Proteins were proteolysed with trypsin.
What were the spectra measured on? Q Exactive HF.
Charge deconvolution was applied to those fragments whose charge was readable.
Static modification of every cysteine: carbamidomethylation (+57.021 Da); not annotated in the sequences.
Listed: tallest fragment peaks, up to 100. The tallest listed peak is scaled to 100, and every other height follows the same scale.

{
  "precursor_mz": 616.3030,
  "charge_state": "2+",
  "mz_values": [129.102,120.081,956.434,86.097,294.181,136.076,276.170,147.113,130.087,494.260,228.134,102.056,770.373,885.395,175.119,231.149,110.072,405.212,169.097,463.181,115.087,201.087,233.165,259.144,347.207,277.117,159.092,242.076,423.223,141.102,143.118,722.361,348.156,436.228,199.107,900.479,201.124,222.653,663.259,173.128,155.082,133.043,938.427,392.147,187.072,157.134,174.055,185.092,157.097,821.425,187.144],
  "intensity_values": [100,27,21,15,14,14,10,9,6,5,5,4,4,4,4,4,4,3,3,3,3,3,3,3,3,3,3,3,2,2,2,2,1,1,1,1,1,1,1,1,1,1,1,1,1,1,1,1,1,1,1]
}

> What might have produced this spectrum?
* FKADFEAEFK	firm

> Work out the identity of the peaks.
129.102 is y(1)-H2O, 120.081 is imm F, 956.434 is y(8), 294.181 is y(2), 276.170 is b(2), 147.113 is y(1), 130.087 is y(1)-NH3, 494.260 is y(4), 102.056 is imm E, 770.373 is y(6), 885.395 is y(7), 405.212 is y(3)-H2O, 463.181 is int(ADFE), 259.144 is b(2)-NH3, 347.207 is b(3), 423.223 is y(3), 348.156 is int(FEA), 938.427 is b(8), 392.147 is int(DFE)